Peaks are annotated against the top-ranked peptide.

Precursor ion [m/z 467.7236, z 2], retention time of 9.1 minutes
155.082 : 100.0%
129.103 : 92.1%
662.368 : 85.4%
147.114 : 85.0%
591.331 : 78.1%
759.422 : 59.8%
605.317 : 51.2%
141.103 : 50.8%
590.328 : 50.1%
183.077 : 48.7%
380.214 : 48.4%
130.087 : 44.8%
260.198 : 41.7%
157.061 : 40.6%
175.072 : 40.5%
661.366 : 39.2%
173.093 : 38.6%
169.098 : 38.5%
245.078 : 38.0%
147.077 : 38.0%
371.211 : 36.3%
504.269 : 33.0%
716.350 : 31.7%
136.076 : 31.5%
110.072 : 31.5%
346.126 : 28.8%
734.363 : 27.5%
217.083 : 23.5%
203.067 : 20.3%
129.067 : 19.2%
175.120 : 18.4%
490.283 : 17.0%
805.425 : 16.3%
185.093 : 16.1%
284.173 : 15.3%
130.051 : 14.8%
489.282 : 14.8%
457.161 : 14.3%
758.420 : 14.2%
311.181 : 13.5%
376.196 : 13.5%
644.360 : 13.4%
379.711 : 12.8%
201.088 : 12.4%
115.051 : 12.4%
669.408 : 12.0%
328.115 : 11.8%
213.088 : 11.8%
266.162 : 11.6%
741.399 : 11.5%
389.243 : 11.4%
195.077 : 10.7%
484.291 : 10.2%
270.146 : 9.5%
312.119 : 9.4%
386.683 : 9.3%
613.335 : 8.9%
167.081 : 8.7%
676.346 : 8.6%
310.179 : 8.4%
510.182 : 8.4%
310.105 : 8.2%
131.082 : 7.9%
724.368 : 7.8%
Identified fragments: 147.11 = y1 +K; 260.20 = y2 +I; 389.24 = y3 +E; 504.27 = y4 +D; 605.32 = y5 +T; 734.36 = y6 +E; 201.09 = b2 +EA; 129.10 = y1-H2O; 130.09 = y1-NH3; 716.35 = y6-H2O; 183.08 = b2-H2O; 312.12 = b3-H2O; 173.09 = a2; 328.12 = internal-ETD-H2O; 346.13 = internal-ETD
What it could be:
1. EAETDEIK 99%
Modifications: none
Precursor mass error: +3.8 ppm
Cleavages seen: 6 of 7
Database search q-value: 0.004
From protein: RB1-inducible coiled-coil protein 1 (RB1CC1, Q8TDY2)
Organism: Homo sapiens
Stretches of unproven order: E1-A2

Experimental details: The origin of the sample is Homo sapiens. Recorded for this sample: strain: 293T; material: cell lysate; genotype: FLAG-DDHD2 overexpression; treatment: oleic acid; extract: anti-FLAG immunoprecipitation. Digest: trypsin. These are HCD spectra acquired on Orbitrap Fusion Lumos.